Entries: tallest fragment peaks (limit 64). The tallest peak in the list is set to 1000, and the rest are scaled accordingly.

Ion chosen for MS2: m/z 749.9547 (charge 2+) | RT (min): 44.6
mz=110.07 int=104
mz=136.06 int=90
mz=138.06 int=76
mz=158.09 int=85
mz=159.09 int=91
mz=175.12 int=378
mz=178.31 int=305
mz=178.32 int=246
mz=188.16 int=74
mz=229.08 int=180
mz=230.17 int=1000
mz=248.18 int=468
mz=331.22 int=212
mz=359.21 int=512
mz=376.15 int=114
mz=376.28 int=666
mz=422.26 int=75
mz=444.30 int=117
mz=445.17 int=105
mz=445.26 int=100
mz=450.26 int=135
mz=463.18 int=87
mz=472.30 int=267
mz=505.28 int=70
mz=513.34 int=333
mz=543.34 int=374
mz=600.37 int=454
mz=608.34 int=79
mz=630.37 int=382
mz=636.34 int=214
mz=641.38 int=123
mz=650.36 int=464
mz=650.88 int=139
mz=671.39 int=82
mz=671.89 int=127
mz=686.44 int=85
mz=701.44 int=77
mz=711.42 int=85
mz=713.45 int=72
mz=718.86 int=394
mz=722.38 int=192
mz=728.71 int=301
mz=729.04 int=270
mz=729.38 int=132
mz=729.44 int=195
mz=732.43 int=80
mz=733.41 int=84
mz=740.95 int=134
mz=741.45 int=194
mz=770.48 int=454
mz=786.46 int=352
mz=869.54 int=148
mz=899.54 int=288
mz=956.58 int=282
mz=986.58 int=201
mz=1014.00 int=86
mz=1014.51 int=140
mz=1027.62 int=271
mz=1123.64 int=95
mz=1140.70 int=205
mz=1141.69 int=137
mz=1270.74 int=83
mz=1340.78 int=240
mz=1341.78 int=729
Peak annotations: 110.07 is H immonium, 230.17 is whole tag, 331.22 is a1, 359.21 is b1, 376.28 is y1, 444.30 is a2, 472.30 is b2, 513.34 is y2, 543.34 is b3, 600.37 is y3, 630.37 is b4, 701.44 is a5, 711.42 is b5-H2O, 713.45 is y4, 729.44 is b5, 740.95 is prec-H2O^2+, 741.45 is prec-H2O^2+ 13C, 770.48 is y5, 786.46 is b6, 869.54 is y6, 899.54 is b7, 956.58 is y7, 986.58 is b8, 1027.62 is y8, 1123.64 is b9, 1140.70 is y9
Ranking: {"[TMT6plex]-ELASVGISHK[TMT6plex]": "secure"}
Chemical formula: C61[13C]8H117N15[15N]2O19
Calculated mass: 1497.8921 Da
Precursor mass error: +1.8 ppm
Explained intensity: 52%
Backbone bonds with an ion: 9 of 9
Order not shown by the fragments: none

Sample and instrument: organism=Arabidopsis thaliana. The study asks how the phytochromobilin synthase gene HY2 takes part in the salt stress response of Arabidopsis. Seedlings of wild type (Col-4) and the hy2 mutant were treated with 200 mM NaCl or water (mock) for 5 h. Proteins were compared by TMT6-labelled quantitative proteomics with peptide pre-fractionation. Experimental condition: strain: Col-4; material: seedlings; genotype: wild type; medium: half-strength Murashige and Skoog, 1% sucrose, agar; fraction: 5. Protease used: trypsin. Data were collected with HCD fragmentation on Orbitrap Fusion Lumos.